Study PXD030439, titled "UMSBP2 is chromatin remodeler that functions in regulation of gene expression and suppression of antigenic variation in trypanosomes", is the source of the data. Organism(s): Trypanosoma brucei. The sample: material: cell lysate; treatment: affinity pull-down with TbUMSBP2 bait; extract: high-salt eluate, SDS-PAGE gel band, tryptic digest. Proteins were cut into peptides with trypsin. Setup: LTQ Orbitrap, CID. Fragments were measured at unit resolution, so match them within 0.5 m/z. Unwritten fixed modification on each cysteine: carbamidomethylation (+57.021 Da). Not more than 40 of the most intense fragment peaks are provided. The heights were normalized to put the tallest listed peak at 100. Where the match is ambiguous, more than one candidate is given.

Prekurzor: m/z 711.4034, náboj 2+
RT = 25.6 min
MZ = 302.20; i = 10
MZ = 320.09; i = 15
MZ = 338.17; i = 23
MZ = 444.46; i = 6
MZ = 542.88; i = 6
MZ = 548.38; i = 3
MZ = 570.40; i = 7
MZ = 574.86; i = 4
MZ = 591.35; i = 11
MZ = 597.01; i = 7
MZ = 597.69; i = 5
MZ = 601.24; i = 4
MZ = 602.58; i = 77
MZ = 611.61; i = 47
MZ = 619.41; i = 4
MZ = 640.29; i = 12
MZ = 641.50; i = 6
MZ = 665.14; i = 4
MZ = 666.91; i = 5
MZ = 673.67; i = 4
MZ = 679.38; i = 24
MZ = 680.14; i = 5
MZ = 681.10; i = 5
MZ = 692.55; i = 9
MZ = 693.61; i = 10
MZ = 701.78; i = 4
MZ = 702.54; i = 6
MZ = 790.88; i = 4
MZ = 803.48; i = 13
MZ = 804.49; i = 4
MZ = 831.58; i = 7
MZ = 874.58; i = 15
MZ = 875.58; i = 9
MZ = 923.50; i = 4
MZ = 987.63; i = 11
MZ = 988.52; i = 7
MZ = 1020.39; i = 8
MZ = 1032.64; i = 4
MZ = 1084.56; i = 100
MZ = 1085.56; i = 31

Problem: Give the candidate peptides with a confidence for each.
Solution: ISHPIAVIM[+15.9949]APTR
Probability correct: 99%

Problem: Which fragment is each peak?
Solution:
1084.56,y10
602.58,y11-H2O 2+
611.61,y11 2+
1085.56,y10 M+1
338.17,b3
320.09,b3-H2O
874.58,y8
803.48,y7
987.63,y9
591.35,y5
875.58,y8 M+1
831.58,b8
988.52,y9 M+1
542.88,y10 2+
702.54,p-H2O 2+
444.46,y4
804.49,y7 M+1
1032.64,b10-NH3
619.41,b6
548.38,b5

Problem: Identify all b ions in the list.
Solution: b3, b5, b6 and b8.

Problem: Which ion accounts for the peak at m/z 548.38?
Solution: Identity of m/z 548.38: b5 - the first 5 residues (ISHPI), charge 1+.

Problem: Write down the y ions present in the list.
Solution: y4, y5, y7, y8, y9, y10 and y11.

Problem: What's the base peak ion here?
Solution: m/z 1084.56 is labelled y10, which refers to the last 10 residues (PIAVIMAPTR), charge 1+.